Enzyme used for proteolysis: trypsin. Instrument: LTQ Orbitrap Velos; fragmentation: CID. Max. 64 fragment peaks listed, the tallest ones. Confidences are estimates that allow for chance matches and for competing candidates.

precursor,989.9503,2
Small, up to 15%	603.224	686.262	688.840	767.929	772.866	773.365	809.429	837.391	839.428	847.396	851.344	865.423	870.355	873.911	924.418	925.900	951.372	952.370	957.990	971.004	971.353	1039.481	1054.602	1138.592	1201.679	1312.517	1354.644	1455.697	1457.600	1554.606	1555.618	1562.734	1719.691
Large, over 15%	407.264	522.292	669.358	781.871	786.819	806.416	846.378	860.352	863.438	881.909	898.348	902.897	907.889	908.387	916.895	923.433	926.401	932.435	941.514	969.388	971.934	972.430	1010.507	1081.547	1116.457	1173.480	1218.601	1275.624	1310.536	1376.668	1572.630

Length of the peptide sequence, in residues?
18 amino acid residues.

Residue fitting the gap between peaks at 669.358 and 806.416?
A residue mass of 137.059, that of histidine (H), matches the observed gap of 137.058.

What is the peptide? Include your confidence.
#1 DTAEGETGHAFGHFDFLK	secure

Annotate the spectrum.
- y17++, 932.435
- b17++, 916.895
- y14++, 781.871
- b16++, 860.352
- y7, 863.438
- y9, 1081.547
- y8, 1010.507
- b11, 1116.457
- b15, 1572.630
- b10, 969.388
- y3, 407.264
- b9, 898.348
- y12, 1376.668
- y5, 669.358
- y11, 1275.624
- y10, 1218.601
- b17-H2O++ iso1, 908.387
- y16++, 881.909
- b13, 1310.536
- b15++, 786.819
- b17-H2O++, 907.889
- y4, 522.292
- y17-H2O++, 923.433
- y6, 806.416
- b12, 1173.480
- b14, 1457.600
- y12++, 688.840
- y14, 1562.734
- b16-H2O++, 851.344
- a9, 870.355
- y14-H2O++ iso1, 773.365
- y14-H2O++, 772.866
- y15-H2O++, 837.391
- b16, 1719.691
- b6, 603.224
- b10-H2O iso1, 952.370
- b15-H2O iso1, 1555.618
- b10-H2O, 951.372
- b15-H2O, 1554.606
- b7-H2O, 686.262

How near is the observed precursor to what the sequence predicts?
Calculated m/z: 989.9501; error: +0.2 ppm.

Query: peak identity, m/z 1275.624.
The identity of the m/z 1275.624 peak is y11: the last 11 residues (GHAFGHFDFLK), charge 1+.